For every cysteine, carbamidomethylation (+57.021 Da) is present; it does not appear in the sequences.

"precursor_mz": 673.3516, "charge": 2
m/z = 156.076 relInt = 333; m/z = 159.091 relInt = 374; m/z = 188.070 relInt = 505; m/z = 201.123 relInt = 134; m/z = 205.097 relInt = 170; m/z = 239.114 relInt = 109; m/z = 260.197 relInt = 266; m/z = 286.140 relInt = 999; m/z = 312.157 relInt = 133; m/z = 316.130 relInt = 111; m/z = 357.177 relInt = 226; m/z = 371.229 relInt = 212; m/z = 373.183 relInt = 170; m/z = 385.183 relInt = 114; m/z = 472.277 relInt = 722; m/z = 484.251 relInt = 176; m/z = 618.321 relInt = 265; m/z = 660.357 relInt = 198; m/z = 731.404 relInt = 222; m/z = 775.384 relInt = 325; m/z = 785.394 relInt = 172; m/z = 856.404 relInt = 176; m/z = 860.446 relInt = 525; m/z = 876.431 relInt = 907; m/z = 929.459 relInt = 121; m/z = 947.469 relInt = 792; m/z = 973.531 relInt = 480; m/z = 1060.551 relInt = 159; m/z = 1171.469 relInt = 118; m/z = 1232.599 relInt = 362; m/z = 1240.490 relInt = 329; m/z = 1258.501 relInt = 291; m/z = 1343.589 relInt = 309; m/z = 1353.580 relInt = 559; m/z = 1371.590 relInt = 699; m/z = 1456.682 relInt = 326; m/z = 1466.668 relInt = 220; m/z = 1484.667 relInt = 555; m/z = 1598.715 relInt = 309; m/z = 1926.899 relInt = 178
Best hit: IGDLATDSTPDLK
Reliability: 0.90
Not ruled out: -
Mods: none; Monoisotopic mass: 1344.6773 Da; Precursor error: +8.4 ppm; Share of listed intensity explained: 39%; Cleavages seen: 8 of 12; Taxon: Mus musculus; Observed mass: 1344.689 Da; Termini: one end was not made by the enzyme
Annotation: 260.197 [y2 +LK]; 472.277 [y4 +PD]; 660.357 [y6 +ST]; 775.384 [y7 +D]; 876.431 [y8 +T]; 947.469 [y9 +A]; 1060.551 [y10 +L]; 1232.599 [y12 +GD]; 286.140 [b3 +IGD]; 929.459 [y9-H2O]; 856.404 [b9-H2O]; 357.177 [GDLA internal]

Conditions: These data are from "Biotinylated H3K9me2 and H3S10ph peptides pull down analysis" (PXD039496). The specimen is from Mus musculus. Sample details: strain: EGFP-SSC cell line; material: spermatogonial stem cell lysate; treatment: H3K9me2 peptide bait; time: 48 h differentiation co-culture; extract: biotin-streptavidin peptide pull-down, on-bead digest. Protease used: trypsin. Instrument for these spectra: Orbitrap Fusion Lumos. Note that fragments of known charge are reported as if singly charged.